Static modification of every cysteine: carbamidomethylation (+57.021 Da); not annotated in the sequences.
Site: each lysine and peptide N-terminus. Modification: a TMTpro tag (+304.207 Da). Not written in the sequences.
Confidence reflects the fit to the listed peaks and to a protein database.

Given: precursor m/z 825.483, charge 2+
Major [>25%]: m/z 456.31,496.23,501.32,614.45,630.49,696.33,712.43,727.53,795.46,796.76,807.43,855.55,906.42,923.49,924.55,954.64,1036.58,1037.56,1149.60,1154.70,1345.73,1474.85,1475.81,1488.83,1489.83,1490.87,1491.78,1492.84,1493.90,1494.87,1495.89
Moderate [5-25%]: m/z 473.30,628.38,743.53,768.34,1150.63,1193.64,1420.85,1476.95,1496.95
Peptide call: PVLLQVAESAYR, 99%
Mods: only the fixed ones
Molecular formula: C69[13C]7H125N17[15N]2O21
Theoretical neutral mass: 1648.9473 Da
Matched intensity: 48%
Protein: Electrogenic aspartate/glutamate antiporter SLC25A13, mitochondrial (SLC25A13, Q9UJS0)
Residues: 320-331
Organism: Homo sapiens
Neutral mass: 1648.951 Da
What each peak is: 473.30 (a(2)), 496.23 (y(4)), 501.32 (b(2)), 614.45 (b(3)), 696.33 (y(6)), 727.53 (b(4)), 795.46 (y(7)), 855.55 (b(5)), 906.42 (y(8)-NH3), 923.49 (y(8)), 924.55 (y(8) M+1), 954.64 (b(6)), 1036.58 (y(9)), 1037.56 (y(9) M+1), 1149.60 (y(10)), 1150.63 (y(10) M+1), 1154.70 (b(8)), 1475.81 (b(11)), 1476.95 (b(11) M+1)

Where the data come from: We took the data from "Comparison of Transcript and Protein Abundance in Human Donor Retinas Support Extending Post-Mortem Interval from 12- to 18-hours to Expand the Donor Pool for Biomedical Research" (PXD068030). Sample source (organism): Homo sapiens. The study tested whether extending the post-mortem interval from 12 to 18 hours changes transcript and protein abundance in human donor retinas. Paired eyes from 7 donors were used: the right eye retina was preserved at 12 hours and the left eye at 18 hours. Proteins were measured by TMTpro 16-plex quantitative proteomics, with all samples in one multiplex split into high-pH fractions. Conditions of this sample: material: retina (macular punch inferior to fovea); mixed in multiplex: post-mortem interval 12 h and 18 h, 7 donors; fraction: high pH fraction 30% acetonitrile. Proteolysis was carried out with trypsin. Data were collected with CID fragmentation on Orbitrap Eclipse. The fragment scans are low resolution (about ±0.5 m/z).